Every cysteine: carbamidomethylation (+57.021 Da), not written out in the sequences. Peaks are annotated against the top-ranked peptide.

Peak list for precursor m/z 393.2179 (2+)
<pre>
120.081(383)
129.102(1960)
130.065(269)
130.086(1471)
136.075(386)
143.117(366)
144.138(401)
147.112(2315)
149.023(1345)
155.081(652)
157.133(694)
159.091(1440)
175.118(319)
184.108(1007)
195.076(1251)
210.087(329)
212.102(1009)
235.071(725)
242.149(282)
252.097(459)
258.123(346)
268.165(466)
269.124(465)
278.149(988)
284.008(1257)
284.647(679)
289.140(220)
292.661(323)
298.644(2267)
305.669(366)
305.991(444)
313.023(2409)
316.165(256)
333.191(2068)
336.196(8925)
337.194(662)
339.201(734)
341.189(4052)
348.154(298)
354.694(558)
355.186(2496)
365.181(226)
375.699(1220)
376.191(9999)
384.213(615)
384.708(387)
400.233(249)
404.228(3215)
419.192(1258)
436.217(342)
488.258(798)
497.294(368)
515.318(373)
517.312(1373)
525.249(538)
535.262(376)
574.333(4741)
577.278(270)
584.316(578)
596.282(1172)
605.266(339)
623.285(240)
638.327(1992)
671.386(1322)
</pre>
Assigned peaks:
* 336.196 = y6^2
* 574.333 = y5
* 404.228 = y3
* 147.112 = y1
* 333.191 = y2
* 129.102 = y1-H2O
* 130.086 = y1-NH3
* 159.091 = Imm-W
* 517.312 = y4
* 671.386 = y6
* 195.076 = b2-NH3
* 212.102 = b2
* 184.108 = a2
* 339.201 = PGIA internal
* 155.081 = PG internal
* 384.213 = prec-H2O^2
* 268.165 = PGI internal
* 269.124 = b3
* 252.097 = b3-NH3
* 384.708 = prec-NH3^2
* 258.123 = AW internal
* 436.217 = b5-NH3
* 242.149 = GIA internal
* 316.165 = y2-NH3
* 365.181 = b4-NH3
Top candidate: NPGIAWK
P(correct): 99%
Modified residues: none | Chemical formula: C37H56N10O9 | Error: -2.4 ppm | Intensity explained: 47% | Protein's organism: Homo sapiens | Neutral mass: 784.421 Da | Order not fixed by the main ion series: none

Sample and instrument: Source organism: Homo sapiens. enzyme=trypsin. Precursors were fragmented using HCD.